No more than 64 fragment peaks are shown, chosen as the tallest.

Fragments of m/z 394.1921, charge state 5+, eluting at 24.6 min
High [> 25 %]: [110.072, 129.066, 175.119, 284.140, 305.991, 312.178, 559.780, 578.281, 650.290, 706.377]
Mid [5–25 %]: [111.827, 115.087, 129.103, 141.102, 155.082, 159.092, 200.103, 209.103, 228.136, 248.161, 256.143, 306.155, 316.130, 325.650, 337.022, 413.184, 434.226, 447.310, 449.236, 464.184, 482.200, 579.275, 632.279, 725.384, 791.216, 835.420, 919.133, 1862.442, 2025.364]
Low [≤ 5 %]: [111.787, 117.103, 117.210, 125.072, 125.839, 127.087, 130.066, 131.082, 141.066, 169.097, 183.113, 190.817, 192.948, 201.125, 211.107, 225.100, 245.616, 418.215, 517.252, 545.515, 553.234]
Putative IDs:
* GAAPAHSAADPWEKEHHR, 0.99
Modifications: none
Chemical formula: C85H123N29O26
Mass error: +2.4 ppm
Stretches of unproven order: G1-A2, P4-D10, P11-W12
Labelled peaks:
- Imm-H, 110.072
- b2, 129.066
- internal AP-CO, 141.102
- Imm-W, 159.092
- internal AP, 169.097
- y1, 175.119
- b3, 200.103
- internal AH, 209.103
- internal HS, 225.100
- internal PW-CO, 256.143
- internal PW, 284.140
- internal PAH, 306.155
- y2, 312.178
- internal WE, 316.130
- internal PWE, 413.184
- y6++, 418.215
- y3, 449.236
- y8++, 559.780
- y4, 578.281
- y5, 706.377
- y6, 835.420

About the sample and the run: Species sampled: Homo sapiens. Fragmentation technique: HCD.